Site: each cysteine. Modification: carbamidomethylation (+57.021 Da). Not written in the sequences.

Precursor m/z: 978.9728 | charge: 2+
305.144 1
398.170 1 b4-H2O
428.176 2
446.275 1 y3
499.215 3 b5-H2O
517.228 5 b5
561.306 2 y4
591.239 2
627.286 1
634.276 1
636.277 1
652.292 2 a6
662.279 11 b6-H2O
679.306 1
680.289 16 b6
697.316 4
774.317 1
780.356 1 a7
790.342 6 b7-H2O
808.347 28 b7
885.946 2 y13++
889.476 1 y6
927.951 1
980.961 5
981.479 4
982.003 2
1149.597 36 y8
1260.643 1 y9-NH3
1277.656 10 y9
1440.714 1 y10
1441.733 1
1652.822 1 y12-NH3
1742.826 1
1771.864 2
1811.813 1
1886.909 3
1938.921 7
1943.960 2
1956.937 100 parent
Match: ADTQTYQPYNK(hib)DWIK
How sure: 90%
Other possibilities: none close
Formula: C89H129N21O29
Monoisotopic mass: 1955.9265 Da
Mass error: +2.3 ppm
Matched intensity: 84%
From protein: Enhancer of rudimentary homolog (Erh, P84089)
Protein positions: 74-88
Species: Mus musculus
Measured neutral mass: 1955.931 Da

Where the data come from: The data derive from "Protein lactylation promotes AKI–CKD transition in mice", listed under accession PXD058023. Sampled organism(s): Mus musculus. Conditions of this sample: material: kidney. The enzyme used for digestion was trypsin. The experiment used timsTOF Pro as its mass spectrometer. Note that fragments of known charge are reported as if singly charged.